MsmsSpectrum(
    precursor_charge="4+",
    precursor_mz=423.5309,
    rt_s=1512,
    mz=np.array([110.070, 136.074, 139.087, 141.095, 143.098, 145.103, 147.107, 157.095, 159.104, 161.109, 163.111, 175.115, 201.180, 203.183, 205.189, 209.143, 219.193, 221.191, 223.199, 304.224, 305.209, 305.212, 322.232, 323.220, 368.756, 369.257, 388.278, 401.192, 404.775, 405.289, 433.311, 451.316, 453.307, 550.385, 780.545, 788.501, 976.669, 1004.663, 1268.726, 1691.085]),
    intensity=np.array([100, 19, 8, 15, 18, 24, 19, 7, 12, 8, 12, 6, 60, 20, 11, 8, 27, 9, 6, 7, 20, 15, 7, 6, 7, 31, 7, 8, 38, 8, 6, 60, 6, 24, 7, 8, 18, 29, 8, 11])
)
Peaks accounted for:
451.316: y1 +K(itraq8)
550.385: y2 +V
369.257: b1 2+ +(itraq8)-K(itraq8)
404.775: b2 2+ +A
453.307: b3 2+ +P
1004.663: b4 +V
780.545: a2
976.669: a4
110.070: immonium H
305.212: intact tag
Top hit: (itraq8)-K(itraq8)APVHVK(itraq8) (99%)
Chemical formula: C57[13C]21H135N20[15N]3O17
Monoisotopic mass: 1690.1022 Da
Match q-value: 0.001
From protein: Bifunctional glutamate/proline--tRNA ligase (EPRS1, P07814)
Organism: Homo sapiens
Stretches of unproven order: none

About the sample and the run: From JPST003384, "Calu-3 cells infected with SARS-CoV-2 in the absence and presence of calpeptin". This one is from Homo sapiens. Recorded for this sample: strain: Calu-3; material: cells. The digesting enzyme was trypsin. What were the spectra measured on? TripleTOF 5600.